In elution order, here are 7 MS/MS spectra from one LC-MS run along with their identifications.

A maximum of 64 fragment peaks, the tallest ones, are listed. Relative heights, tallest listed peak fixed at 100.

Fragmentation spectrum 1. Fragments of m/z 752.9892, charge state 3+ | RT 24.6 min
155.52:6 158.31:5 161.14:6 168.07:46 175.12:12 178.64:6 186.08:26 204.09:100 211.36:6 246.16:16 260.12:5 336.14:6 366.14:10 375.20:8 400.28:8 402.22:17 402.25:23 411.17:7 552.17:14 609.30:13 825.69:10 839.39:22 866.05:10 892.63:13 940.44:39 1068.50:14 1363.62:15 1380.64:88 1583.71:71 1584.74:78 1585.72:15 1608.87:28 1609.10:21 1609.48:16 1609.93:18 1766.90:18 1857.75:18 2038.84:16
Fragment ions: {"175.12": "y(1)", "246.16": "y(2)", "375.20": "y(3)", "609.30": "y(5)", "839.39": "y(7)", "940.44": "y(8)", "1068.50": "y(9)", "168.07": "HexNAc-2H2O oxonium", "186.08": "HexNAc-H2O oxonium", "204.09": "HexNAc oxonium", "366.14": "HexHexNAc oxonium", "1380.64": "Y0", "1583.71": "Y1"}
Peptide matches:
1. TPNQTTEAYEAR carrying about 876 Da of N-glycan of unsettled composition	fairly high, 90%

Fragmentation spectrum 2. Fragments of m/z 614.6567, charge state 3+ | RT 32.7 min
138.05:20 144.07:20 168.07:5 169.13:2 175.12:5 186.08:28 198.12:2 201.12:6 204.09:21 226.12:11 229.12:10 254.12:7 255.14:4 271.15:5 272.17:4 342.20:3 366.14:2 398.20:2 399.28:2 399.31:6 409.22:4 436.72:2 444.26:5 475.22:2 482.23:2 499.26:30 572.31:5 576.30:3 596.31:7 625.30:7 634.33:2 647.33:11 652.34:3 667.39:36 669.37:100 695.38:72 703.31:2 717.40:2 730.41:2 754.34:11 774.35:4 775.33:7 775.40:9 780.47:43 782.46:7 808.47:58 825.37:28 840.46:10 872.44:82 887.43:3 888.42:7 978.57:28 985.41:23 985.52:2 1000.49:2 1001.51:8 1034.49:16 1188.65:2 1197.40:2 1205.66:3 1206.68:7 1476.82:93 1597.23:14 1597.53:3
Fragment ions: {"175.12": "y(1)", "272.17": "y(2)", "444.26": "y(4)", "572.31": "y(5)", "669.37": "y(6)", "978.57": "y(9)", "1206.68": "y(11)", "271.15": "b(2)", "499.26": "b(4)", "596.31": "b(5)", "695.38": "b(6)", "808.47": "b(7)", "1205.66": "b(11)", "255.14": "y(2)-NH3", "652.34": "y(6)-NH3", "254.12": "b(2)-NH3", "482.23": "b(4)-NH3", "667.39": "a(6)", "780.47": "a(7)", "138.05": "HexNAc fragment oxonium", "144.07": "HexNAc fragment oxonium", "168.07": "HexNAc-2H2O oxonium", "186.08": "HexNAc-H2O oxonium", "204.09": "HexNAc oxonium", "366.14": "HexHexNAc oxonium", "840.46": "Y1^2+", "1476.82": "Y0", "198.12": "internal-PQ-CO", "201.12": "internal-VE-CO", "226.12": "internal-PQ", "229.12": "internal-VE", "398.20": "internal-PQAT"}
Peptide matches:
1. NRVEPVLPQAT[Glycan:O-HexNAc1Hex1]PR	fairly high, 90%
Theoretical neutral mass: 1840.9531 Da
Cleavages seen: 9 of 12

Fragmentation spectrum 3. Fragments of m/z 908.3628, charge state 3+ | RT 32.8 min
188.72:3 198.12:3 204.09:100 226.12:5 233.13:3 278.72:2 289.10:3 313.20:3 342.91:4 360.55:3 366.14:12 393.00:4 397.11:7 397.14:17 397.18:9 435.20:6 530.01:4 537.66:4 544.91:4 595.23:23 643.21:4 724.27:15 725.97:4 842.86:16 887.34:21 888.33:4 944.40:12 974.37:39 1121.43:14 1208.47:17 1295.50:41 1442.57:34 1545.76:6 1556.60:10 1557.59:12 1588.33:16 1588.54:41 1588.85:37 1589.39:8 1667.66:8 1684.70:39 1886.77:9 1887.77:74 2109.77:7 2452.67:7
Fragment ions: {"435.20": "y(3)", "595.23": "y(4)", "724.27": "y(5)", "887.34": "y(6)", "974.37": "y(7)", "1121.43": "y(8)", "1208.47": "y(9)", "1295.50": "y(10)", "1442.57": "y(11)", "1556.60": "y(12)", "226.12": "b(2)-NH3", "204.09": "HexNAc oxonium", "366.14": "HexHexNAc oxonium", "842.86": "Y0^2+", "1684.70": "Y0", "1887.77": "Y1", "289.10": "internal-C[Carbamidomethyl]Q", "1557.59": "y(12) isotope"}
Peptide matches:
1. KNFSSFSYEC[Carbamidomethyl]C[Carbamidomethyl]QK plus an N-glycan near 1038 Da; its composition is open	fairly high, 90%

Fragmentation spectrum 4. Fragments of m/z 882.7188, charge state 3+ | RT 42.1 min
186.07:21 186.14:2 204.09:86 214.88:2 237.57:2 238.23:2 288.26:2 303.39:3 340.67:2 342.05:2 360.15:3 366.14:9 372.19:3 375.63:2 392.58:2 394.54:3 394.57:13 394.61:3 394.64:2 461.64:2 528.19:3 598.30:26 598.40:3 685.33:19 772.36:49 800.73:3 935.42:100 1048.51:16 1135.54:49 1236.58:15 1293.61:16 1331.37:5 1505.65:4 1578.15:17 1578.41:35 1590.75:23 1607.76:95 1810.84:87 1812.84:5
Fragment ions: {"598.30": "y(4)", "685.33": "y(5)", "772.36": "y(6)", "935.42": "y(7)", "1048.51": "y(8)", "1135.54": "y(9)", "1236.58": "y(10)", "1293.61": "y(11)", "372.19": "b(4)", "186.07": "HexNAc-H2O oxonium", "204.09": "HexNAc oxonium", "366.14": "HexHexNAc oxonium", "528.19": "Hex2HexNAc oxonium", "1607.76": "Y0", "1810.84": "Y1", "360.15": "internal-SNGT"}
Peptide matches:
1. LSNGTSIYSSPYYR with an N-glycan of about 1038 Da, composition not settled	fairly high, 90%

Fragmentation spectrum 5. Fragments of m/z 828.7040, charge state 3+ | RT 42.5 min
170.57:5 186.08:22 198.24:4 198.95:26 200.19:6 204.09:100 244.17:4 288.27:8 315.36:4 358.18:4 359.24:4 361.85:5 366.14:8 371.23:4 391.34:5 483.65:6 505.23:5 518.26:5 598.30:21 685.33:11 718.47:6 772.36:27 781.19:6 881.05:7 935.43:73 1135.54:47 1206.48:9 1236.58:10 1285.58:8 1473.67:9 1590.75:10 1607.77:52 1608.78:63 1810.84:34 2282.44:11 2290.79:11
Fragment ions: {"598.30": "y(4)", "685.33": "y(5)", "772.36": "y(6)", "935.43": "y(7)", "1135.54": "y(9)", "1236.58": "y(10)", "186.08": "HexNAc-H2O oxonium", "204.09": "HexNAc oxonium", "366.14": "HexHexNAc oxonium", "1607.77": "Y0", "1810.84": "Y1", "1608.78": "Y0 isotope"}
Peptide matches:
1. LSNGTSIYSSPYYR, glycosylated (about 876 Da of glycan, composition uncertain)	fairly high, 90%

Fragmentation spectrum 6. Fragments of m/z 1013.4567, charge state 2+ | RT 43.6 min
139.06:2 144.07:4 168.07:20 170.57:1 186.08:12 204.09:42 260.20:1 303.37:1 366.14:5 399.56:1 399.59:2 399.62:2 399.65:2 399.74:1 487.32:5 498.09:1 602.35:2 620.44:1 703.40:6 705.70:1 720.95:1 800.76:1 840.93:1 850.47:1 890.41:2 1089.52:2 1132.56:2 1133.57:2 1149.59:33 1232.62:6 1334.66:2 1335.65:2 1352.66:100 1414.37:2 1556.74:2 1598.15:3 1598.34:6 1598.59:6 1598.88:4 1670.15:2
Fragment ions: {"260.20": "y(2)", "487.32": "y(4)", "602.35": "y(5)", "703.40": "y(6)", "850.47": "y(7)", "890.41": "b(8)", "144.07": "HexNAc fragment oxonium", "168.07": "HexNAc-2H2O oxonium", "186.08": "HexNAc-H2O oxonium", "204.09": "HexNAc oxonium", "366.14": "HexHexNAc oxonium", "1149.59": "Y0", "1352.66": "Y1"}
Peptide matches:
1. ANNFTDNLLK, glycosylated (about 876 Da of glycan, composition uncertain)	fairly high, 90%

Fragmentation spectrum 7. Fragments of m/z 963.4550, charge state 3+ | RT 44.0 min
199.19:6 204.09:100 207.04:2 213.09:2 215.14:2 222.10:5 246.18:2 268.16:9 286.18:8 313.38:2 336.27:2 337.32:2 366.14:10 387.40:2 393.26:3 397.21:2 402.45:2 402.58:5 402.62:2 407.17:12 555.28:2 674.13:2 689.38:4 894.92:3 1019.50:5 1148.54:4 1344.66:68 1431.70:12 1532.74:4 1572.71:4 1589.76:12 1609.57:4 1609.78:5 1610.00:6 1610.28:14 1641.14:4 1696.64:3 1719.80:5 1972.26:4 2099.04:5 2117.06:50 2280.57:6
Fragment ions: {"246.18": "y(2)", "689.38": "y(6)", "1019.50": "y(9)", "1148.54": "y(10)", "1344.66": "y(12)", "1431.70": "y(13)", "1532.74": "y(14)", "1589.76": "y(15)", "286.18": "b(3)", "268.16": "b(3)-H2O", "204.09": "HexNAc oxonium", "366.14": "HexHexNAc oxonium", "2117.06": "Y0", "215.14": "internal-LT"}
Peptide matches:
1. ALTIEGTSPVENTDSVQEVK plus O-linked sugar of composition HexNAc3Hex1 (+771.291 Da), site not determined	fairly high, 90%

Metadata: The specimen is from Schistosoma mansoni. Conditions of this sample: material: esophageal fragment of adult worm; time: adult, 45 days after mouse infection. The protease used was trypsin. For these measurements the instrument was Q Exactive HF.